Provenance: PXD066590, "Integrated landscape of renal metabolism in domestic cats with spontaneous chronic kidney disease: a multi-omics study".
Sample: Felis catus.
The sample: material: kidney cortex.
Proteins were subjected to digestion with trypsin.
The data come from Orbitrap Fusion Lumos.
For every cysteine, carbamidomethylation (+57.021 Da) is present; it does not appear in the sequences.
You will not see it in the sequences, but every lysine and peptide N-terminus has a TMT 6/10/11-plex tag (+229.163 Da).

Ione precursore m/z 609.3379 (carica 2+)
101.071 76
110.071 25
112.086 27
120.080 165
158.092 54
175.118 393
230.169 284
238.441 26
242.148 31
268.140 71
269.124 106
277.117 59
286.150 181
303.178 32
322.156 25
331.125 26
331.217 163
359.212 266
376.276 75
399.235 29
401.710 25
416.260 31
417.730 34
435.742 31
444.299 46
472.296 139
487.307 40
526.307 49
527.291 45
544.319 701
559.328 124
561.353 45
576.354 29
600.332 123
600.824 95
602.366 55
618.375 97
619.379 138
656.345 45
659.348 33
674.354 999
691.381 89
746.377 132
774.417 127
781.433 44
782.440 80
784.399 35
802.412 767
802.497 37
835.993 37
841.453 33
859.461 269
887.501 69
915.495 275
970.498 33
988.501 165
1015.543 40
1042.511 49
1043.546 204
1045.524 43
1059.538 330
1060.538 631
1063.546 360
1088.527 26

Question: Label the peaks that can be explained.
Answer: 101.071 imm(Q) | 112.086 imm(R-NH3) | 158.092 y1-NH3 | 175.118 y1 | 230.169 intact tag | 242.148 internal QI | 286.150 y2-NH3 | 303.178 y2 | 331.125 internal SDQ | 331.217 a1 | 359.212 b1 | 399.235 y3-NH3 | 416.260 y3 | 444.299 a2 | 472.296 b2 | 526.307 y4-H2O | 527.291 y4-NH3 | 544.319 y4 | 559.328 b3 | 600.332 precursor-H2O++ | 600.824 precursor-NH3++ | 656.345 b4-H2O | 659.348 y5 | 674.354 b4 | 746.377 y6 | 774.417 a5 | 784.399 b5-H2O | 802.412 b5 | 841.453 y7-H2O | 859.461 y7 | 887.501 a6 | 915.495 b6 | 1043.546 b7

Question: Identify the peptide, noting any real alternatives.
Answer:
* ELSDQIQR: firm